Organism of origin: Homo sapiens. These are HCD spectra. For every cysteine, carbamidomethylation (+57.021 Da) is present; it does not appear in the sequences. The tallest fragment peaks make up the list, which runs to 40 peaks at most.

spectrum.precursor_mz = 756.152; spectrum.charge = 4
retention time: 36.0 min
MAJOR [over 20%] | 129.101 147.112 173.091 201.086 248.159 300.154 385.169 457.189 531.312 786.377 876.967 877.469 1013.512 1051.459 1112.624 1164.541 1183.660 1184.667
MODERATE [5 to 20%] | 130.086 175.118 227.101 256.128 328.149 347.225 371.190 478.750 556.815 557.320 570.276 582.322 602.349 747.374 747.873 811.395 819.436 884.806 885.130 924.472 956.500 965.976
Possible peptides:
1. AEVAPVKDM[Oxidation]AQLPETEIAPAKDVAPSTVK: 0.90
Mods: oxidation on M9
Cleavages seen: 10 of 28
Organism: Homo sapiens
Annotation:
- 129.101: y1-H2O
- 130.086: y1-NH3
- 147.112: y1
- 173.091: a2
- 201.086: b2
- 227.101: internal-PE
- 256.128: internal-APS
- 300.154: b3
- 328.149: internal-PET
- 347.225: y3
- 371.190: b4
- 457.189: internal-PETE
- 531.312: y5
- 556.815: y11++
- 557.320: y11++ 13C
- 570.276: internal-PETEI
- 582.322: internal-PAKDVA
- 602.349: y6
- 819.436: y16-H2O++
- 876.967: y17++
- 877.469: y17++ 13C
- 1112.624: y11
- 1183.660: y12
- 1184.667: y12 13C